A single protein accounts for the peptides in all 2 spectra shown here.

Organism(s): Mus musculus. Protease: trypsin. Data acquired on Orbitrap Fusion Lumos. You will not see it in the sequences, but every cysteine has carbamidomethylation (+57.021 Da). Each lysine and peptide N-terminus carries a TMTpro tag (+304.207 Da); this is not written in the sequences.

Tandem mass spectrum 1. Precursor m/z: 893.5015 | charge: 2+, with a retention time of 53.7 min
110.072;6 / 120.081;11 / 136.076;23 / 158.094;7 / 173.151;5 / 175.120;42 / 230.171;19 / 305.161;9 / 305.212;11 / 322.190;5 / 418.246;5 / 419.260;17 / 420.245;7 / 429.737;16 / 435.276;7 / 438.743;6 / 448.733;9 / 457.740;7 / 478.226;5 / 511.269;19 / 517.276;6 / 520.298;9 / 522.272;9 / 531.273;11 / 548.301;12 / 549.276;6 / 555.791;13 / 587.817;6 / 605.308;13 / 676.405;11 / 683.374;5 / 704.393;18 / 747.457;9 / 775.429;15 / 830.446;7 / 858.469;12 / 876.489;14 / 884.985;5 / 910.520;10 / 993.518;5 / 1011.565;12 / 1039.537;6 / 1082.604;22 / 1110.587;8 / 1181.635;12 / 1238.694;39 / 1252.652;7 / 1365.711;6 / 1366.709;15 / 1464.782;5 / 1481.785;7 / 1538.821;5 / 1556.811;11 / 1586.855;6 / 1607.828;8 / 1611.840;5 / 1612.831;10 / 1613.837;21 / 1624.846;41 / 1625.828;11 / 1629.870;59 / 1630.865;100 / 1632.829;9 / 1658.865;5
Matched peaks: 175.12 y1 | 322.19 y2 | 435.28 y3 | 747.46 y7 | 910.52 y8 | 1011.57 y9 | 1082.60 y10 | 1238.69 y12 | 419.26 b1 | 548.30 b2 | 704.39 b4 | 775.43 b5 | 876.49 b6 | 1039.54 b7 | 1110.59 b8 | 1181.64 b9 | 1252.65 b10 | 158.09 y1-NH3 | 305.16 y2-NH3 | 418.25 y3-NH3 | 531.27 b2-NH3 | 858.47 b6-H2O | 520.30 a2 | 884.99 parent-NH3²⁺ | 120.08 F immonium | 136.08 Y immonium
Best match: NEGVATYAAAVLFR, confident

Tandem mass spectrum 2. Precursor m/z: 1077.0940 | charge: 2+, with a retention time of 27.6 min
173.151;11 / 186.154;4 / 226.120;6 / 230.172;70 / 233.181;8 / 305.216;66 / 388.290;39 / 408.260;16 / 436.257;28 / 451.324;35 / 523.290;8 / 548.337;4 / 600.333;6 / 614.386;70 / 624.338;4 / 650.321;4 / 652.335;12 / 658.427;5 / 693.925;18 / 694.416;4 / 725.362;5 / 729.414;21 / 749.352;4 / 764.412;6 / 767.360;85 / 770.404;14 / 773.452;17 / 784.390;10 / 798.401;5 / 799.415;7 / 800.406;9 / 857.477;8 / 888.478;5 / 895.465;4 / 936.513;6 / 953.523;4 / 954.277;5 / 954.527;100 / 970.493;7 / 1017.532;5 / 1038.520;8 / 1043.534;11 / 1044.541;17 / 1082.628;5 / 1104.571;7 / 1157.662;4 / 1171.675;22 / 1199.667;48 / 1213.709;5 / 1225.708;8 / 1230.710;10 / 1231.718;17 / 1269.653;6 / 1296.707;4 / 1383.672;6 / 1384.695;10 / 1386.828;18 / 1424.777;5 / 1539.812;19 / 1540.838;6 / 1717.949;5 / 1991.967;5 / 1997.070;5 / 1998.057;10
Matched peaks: 451.32 y1 | 614.39 y2 | 729.41 y3 | 857.48 y4 | 954.53 y5 | 1386.83 y6 | 693.93 y6²⁺ | 1717.95 y9 | 436.26 b1 | 523.29 b2 | 652.34 b3 | 767.36 b4 | 1199.67 b5 | 600.33 b5²⁺ | 1296.71 b6 | 1424.78 b7 | 1539.81 b8 | 770.40 b8²⁺ | 936.51 y5-H2O | 749.35 b4-H2O | 408.26 a1 | 624.34 a3 | 1171.68 a5 | 226.12 internal-PQ | 548.34 internal-DK | 658.43 internal-KPQ | 764.41 internal-SEDK | 773.45 internal-DKPQ | 305.22 intact tag
Best match: MSEDKPQDYK, confident

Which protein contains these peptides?
Catenin beta-1 (Ctnnb1, Q02248).

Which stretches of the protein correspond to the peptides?
NEGVATYAAAVLFR (648-661), MSEDKPQDYK (662-671).

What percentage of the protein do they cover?
Covered: 24 of 781 residues = 3%.